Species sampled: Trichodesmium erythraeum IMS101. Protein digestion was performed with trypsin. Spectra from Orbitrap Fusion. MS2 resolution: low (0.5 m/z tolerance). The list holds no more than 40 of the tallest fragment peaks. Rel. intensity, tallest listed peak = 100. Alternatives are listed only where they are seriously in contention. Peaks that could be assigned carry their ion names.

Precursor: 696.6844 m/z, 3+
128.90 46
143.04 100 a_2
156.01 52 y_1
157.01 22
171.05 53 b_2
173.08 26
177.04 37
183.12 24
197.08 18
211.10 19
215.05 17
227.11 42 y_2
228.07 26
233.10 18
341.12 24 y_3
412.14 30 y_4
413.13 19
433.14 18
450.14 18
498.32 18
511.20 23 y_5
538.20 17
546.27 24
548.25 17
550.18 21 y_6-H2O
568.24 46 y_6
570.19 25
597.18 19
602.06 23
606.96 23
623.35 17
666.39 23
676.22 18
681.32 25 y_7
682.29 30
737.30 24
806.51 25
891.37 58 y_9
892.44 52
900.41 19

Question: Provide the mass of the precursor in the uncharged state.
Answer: 2087.031 Da, from (m/z − 1.00728) × 3.

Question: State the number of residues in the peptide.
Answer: 20 residues in total.

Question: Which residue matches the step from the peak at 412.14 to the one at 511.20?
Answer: The step is 99.06; valine (V) has residue mass 99.07 and matches it.

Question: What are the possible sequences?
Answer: AVGFEDSDFTKPIIGVANAH (99%)